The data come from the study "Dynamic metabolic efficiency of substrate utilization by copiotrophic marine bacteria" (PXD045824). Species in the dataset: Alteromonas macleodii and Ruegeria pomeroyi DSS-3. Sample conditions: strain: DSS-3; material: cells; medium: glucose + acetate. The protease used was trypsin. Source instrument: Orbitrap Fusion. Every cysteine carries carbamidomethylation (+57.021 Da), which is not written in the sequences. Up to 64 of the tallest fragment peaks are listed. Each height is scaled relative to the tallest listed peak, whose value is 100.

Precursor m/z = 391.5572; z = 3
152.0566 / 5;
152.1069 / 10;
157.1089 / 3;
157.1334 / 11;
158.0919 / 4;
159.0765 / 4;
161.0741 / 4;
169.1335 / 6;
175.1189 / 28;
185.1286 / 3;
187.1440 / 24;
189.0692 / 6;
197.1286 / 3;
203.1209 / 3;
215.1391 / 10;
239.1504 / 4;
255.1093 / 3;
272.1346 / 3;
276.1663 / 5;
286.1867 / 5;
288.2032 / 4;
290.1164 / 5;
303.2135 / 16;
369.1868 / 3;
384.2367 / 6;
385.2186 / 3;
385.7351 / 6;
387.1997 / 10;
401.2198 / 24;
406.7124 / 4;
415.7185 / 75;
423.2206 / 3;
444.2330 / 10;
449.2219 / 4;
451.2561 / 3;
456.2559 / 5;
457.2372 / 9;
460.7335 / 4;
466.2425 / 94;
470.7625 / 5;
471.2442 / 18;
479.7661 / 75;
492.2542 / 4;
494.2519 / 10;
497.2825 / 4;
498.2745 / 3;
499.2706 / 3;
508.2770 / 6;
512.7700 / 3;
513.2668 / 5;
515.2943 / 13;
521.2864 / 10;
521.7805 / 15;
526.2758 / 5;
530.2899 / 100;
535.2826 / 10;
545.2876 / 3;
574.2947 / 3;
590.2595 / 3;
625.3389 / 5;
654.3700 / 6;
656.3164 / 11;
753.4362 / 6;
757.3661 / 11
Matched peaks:
303.2135 y2
515.2943 y4
385.7351 y6(2+)
451.2561 y7(2+)
479.7661 y8(2+)
530.2899 y9(2+)
215.1391 b2
286.1867 y2-NH3
497.2825 y4-H2O
654.3700 y5-NH3
753.4362 y6-NH3
470.7625 y8-H2O(2+)
521.2864 y9-H2O(2+)
521.7805 y9-NH3(2+)
197.1286 b2-H2O
187.1440 a2
159.0765 internal-TG
161.0741 internal-GM-CO
189.0692 internal-GM
272.1346 internal-DR
290.1164 internal-TGM
369.1868 internal-RPD
Interpretation: LTGMVRPDRK
Reliability: 99%
Theoretical neutral mass: 1171.6496 Da | Mass error: +0.2 ppm | Matched intensity: 42% | Bonds covered: 6 of 9 | Neutral mass: 1171.650 Da | Residues the ladder does not order: V5-R6, P7-D8, R9-K10